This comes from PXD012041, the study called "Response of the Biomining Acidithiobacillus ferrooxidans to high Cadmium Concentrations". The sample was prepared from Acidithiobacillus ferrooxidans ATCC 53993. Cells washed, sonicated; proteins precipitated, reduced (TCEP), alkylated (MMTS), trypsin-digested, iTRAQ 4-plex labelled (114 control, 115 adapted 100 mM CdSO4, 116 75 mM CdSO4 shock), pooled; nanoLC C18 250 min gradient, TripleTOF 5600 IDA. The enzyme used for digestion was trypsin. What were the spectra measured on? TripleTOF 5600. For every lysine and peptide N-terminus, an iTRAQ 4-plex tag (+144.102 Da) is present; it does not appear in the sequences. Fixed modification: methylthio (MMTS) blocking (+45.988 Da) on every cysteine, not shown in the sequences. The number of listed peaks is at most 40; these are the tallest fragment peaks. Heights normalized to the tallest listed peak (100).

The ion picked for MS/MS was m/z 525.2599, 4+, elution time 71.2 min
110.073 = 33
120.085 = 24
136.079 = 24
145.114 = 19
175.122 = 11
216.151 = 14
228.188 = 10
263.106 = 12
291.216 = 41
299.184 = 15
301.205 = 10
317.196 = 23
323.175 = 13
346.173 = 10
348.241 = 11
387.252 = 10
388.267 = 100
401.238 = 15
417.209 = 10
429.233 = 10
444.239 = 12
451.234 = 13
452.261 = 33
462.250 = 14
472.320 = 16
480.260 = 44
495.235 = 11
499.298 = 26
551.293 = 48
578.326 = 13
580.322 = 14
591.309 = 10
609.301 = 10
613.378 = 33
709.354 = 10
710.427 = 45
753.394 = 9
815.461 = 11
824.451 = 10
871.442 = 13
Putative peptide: ATYAM[Oxidation]FDYQHPPQPK [secure, 98%]
PTMs: oxidation on M5; Molecular formula: C91[13C]6H140N22[15N]2O26S; Monoisotopic mass: 2097.0233 Da; Bond coverage: 8 of 14; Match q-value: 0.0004; From protein: NAD(P)/FAD-dependent oxidoreductase (DN052_09350, A0A2W1K2S0); Residues: 340-354; Observed mass: 2097.010 Da
Fragment matches: immonium H = 110.073, b1 = 216.151, y1 = 291.216, b2-H2O = 299.184, b2 = 317.196, y2 = 388.267, a3 = 452.261, b3-H2O = 462.250, b3 = 480.260, y3-NH3 = 499.298, b4 = 551.293, y4 = 613.378, y5 = 710.427